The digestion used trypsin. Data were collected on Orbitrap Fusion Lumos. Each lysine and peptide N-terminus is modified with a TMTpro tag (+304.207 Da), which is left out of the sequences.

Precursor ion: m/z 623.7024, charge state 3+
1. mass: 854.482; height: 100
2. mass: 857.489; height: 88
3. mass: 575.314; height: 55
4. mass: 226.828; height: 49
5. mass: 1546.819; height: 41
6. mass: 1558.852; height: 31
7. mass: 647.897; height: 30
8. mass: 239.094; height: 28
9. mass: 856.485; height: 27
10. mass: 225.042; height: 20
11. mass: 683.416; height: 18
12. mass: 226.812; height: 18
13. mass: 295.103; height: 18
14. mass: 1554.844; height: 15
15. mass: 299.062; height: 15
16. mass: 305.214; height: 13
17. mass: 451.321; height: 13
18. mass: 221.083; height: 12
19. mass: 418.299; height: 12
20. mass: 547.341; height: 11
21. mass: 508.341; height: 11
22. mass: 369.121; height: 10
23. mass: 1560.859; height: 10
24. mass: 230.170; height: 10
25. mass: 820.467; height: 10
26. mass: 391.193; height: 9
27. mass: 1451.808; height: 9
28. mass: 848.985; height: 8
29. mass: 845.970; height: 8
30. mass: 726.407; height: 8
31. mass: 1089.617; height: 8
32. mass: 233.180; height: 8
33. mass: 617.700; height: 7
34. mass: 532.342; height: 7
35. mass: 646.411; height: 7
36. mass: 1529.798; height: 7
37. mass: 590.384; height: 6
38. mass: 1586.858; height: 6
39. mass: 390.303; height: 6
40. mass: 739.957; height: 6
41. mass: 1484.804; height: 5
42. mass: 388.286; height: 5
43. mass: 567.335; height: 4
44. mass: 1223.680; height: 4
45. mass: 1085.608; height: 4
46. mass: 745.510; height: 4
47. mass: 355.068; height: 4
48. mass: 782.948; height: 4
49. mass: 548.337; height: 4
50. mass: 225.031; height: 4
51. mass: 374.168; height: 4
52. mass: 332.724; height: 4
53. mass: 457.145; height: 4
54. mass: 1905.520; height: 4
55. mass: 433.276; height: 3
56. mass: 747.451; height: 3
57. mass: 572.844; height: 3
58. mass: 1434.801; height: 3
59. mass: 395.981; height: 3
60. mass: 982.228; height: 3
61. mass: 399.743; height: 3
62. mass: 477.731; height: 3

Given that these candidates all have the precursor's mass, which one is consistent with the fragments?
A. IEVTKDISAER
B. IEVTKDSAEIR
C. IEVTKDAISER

C, which is IEVTKDAISER.

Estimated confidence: 0.99
Annotation: y3 = 391.193; y5 = 575.314; y10 = 1451.808; y10^2 = 726.407; b1 = 418.299; b2 = 547.341; b3 = 646.411; b4 = 747.451; b5^2 = 590.384; b6^2 = 647.897; b7^2 = 683.416; b8^2 = 739.957; y3-17 = 374.168; a1 = 390.303; p-18^3 = 617.700; whole tag = 305.214